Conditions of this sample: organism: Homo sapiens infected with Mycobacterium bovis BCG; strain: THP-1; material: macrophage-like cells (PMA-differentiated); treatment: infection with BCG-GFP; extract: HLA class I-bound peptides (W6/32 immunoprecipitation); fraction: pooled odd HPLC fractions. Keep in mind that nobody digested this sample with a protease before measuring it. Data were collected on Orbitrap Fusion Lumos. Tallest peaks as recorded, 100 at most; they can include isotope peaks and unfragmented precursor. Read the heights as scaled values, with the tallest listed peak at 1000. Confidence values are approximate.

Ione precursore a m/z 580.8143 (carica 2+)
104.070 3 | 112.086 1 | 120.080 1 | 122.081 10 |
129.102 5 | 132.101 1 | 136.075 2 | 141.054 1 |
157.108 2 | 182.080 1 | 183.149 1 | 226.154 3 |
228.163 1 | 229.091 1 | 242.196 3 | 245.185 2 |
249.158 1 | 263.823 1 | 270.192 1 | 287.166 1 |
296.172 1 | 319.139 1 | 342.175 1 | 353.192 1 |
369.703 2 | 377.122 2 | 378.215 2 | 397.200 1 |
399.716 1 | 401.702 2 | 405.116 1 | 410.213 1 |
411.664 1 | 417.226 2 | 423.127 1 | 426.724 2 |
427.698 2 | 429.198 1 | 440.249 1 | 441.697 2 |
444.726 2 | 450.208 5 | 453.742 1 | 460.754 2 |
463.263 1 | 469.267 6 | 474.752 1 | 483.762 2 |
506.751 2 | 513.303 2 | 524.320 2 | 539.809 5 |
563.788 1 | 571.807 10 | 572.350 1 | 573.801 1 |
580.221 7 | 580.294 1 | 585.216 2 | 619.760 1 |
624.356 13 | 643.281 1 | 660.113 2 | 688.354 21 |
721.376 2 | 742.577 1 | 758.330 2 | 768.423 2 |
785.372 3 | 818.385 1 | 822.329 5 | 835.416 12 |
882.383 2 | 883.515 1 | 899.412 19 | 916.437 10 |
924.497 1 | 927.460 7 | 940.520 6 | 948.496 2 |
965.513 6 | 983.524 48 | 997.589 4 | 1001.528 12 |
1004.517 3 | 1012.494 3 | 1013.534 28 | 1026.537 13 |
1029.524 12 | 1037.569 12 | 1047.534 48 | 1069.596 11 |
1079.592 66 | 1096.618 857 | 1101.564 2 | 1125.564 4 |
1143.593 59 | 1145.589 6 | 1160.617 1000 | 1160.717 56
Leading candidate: unidentified